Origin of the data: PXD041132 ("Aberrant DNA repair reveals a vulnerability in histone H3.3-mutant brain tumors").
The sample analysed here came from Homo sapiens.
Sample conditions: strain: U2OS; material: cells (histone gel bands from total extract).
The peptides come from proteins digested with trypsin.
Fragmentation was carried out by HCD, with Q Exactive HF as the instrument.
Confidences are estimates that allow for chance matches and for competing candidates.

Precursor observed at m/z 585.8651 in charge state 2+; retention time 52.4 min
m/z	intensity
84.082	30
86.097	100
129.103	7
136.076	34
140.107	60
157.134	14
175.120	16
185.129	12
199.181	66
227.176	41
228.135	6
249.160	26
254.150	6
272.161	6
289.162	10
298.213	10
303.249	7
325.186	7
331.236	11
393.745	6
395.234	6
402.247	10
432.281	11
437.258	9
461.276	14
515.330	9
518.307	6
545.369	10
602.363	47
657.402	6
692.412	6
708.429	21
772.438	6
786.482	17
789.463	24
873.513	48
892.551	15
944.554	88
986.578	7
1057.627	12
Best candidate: LLASK(+56.03)SLLNR (prob. 90%)
PTMs: propionylation on K5
Theoretical neutral mass: 1169.7132 Da
Precursor error: +2.1 ppm
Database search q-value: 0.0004
Protein match: Translocon-associated protein subunit beta (SSR2, P43308)
Location: 23-32
Order not fixed by the main ion series: none
Interpreted peaks: [(175.12, "y1"), (289.16, "y2"), (402.25, "y3"), (515.33, "y4"), (602.36, "y5"), (786.48, "y6"), (393.75, "y6++"), (873.51, "y7"), (437.26, "y7++"), (944.55, "y8"), (1057.63, "y9"), (227.18, "b2"), (298.21, "b3"), (199.18, "a2"), (157.13, "int. LA-CO"), (185.13, "int. LA"), (228.14, "int. LN"), (254.15, "int. SK(+56.03)-H2O"), (272.16, "int. SK(+56.03)"), (86.10, "immonium L/I")]